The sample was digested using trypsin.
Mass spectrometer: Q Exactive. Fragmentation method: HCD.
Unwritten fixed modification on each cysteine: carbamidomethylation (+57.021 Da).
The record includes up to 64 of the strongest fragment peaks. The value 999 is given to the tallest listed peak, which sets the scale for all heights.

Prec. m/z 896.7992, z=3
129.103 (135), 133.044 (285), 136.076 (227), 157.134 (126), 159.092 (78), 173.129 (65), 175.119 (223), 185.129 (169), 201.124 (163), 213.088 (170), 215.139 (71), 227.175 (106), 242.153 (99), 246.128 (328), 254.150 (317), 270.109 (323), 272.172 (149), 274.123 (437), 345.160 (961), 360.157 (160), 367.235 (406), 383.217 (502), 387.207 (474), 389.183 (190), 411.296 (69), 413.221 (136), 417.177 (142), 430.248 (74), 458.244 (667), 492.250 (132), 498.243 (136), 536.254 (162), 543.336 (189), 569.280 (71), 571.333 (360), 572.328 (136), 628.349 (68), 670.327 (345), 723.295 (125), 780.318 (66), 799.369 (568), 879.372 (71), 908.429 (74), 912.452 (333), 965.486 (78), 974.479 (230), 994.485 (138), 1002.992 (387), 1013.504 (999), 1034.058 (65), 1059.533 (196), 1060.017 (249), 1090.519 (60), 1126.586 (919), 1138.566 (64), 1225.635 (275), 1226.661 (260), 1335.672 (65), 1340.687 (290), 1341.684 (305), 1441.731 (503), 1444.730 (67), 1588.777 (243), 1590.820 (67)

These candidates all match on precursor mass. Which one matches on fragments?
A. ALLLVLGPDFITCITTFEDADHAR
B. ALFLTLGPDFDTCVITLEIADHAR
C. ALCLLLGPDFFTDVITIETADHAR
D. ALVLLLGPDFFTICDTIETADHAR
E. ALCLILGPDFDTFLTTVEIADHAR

ALCLLLGPDFFTDVITIETADHAR, listed as C. Match counts for b and y ions: 6 for A, 5 for B, 18 for C, 9 for D and 13 for E.

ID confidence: 99%
Interpreted peaks:
ion	m/z
immonium C(cam)	133.044
a2	157.134
y1	175.119
b2	185.129
internal PD	213.088
internal IT	215.139
internal LL	227.175
internal LC-CO	246.128
internal GPD	270.109
internal LC	274.123
b3	345.160
internal PDF	360.157
y3	383.217
internal LCL	387.207
internal GPDF	417.177
a4	430.248
b4	458.244
y4	498.243
a5	543.336
y5	569.280
b5	571.333
y6	670.327
internal PDFFTD	723.295
y7	799.369
y8	912.452
y17-H2O++	965.486
y17++	974.479
y18-NH3++	994.485
y18++	1002.992
y9	1013.504
y19++	1059.533
y10	1126.586
y12	1340.687
y12 M+1	1341.684
y13	1441.731